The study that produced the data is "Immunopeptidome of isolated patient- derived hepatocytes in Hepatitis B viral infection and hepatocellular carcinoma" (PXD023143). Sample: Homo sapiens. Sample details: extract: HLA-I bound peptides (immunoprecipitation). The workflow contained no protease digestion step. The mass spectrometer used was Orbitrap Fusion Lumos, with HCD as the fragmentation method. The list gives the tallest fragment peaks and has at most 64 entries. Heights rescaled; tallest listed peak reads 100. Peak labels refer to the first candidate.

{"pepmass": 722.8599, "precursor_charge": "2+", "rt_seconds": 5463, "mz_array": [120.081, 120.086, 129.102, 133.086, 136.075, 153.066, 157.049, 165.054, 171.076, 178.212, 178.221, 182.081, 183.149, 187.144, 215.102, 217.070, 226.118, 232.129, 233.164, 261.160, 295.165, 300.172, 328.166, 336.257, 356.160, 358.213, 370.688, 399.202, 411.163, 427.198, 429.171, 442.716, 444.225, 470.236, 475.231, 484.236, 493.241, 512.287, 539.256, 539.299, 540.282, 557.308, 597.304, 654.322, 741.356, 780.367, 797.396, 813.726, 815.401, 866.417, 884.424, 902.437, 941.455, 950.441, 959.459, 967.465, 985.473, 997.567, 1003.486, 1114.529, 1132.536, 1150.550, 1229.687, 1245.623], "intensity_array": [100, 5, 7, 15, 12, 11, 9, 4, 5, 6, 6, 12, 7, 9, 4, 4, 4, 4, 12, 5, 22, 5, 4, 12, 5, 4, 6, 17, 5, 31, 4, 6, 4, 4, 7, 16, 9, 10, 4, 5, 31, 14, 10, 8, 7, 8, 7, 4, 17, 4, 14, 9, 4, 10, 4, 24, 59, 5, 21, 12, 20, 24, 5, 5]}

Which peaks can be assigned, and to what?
{"y1 +Y": 182.08, "y2 +I": 295.17, "b2 +QP": 226.12, "b4 +FA": 444.23, "b5 +I": 557.31, "b9": 815.40, "b10 +S": 902.44, "b11 +T": 1003.49, "b12 +F": 1150.55, "b3-NH3": 356.16, "b4-NH3": 427.20, "b5-H2O": 539.30, "b5-NH3": 540.28, "b6-NH3": 597.30, "b7-NH3": 654.32, "b8-NH3": 741.36, "b9-H2O": 797.40, "b10-H2O": 884.42, "b11-H2O": 985.47, "b12-H2O": 1132.54, "b13-H2O": 1245.62, "internal FI-CO": 233.16, "internal FI": 261.16, "F immonium": 120.08, "Y immonium": 136.08}

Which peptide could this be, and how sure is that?
QPFAIGGSGSTFIY [near certain, 99%]

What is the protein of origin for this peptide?
Proteasome subunit beta type-9 (PSMB9, P28065), residues 142 to 155.

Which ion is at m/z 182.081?
m/z 182.081 is labelled y1, which refers to the last residue (Y), charge 1+.

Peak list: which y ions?
y1 and y2.